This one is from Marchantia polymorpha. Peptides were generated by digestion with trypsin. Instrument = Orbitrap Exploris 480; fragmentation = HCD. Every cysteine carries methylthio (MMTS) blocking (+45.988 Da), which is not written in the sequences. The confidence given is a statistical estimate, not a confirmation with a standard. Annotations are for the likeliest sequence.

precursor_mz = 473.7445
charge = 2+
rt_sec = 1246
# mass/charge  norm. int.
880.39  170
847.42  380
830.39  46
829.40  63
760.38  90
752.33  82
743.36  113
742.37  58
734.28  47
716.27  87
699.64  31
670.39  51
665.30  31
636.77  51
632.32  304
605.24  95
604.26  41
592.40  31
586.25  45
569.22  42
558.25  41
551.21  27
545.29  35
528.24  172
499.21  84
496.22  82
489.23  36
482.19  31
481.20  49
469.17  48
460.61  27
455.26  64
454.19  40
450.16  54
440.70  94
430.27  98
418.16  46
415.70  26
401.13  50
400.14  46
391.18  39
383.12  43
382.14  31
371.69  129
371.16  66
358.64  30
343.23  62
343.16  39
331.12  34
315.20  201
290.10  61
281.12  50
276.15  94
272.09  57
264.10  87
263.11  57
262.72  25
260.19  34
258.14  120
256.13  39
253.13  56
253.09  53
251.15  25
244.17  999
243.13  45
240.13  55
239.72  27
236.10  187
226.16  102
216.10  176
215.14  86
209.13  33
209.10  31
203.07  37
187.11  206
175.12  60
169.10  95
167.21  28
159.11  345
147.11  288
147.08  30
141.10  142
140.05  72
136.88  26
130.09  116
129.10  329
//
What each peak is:
y1-H2O 129.10
y1-NH3 130.09
y1 147.11
a2 159.11
b2-H2O 169.10
b2 187.11
internal-SD 203.07
internal-SQ 216.10
y2-H2O 226.16
y2 244.17
internal-SDS-H2O 272.09
internal-SDS 290.10
internal-QSD 331.12
y3 343.23
y7-H2O 2+ 371.69
y8-NH3 2+ 415.70
internal-SQSD 418.16
y4 430.27
b5-H2O 499.21
y5 545.29
b6-H2O 586.25
b6 604.26
y6 632.32
y7-H2O 742.37
y7-NH3 743.36
y7 760.38
y8-H2O 829.40
y8-NH3 830.39
y8 847.42
Match: VSQSDSVPK
Confidence in the match: 0.99
Explained intensity: 56% | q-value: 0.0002 | Residues whose order the peaks leave open: none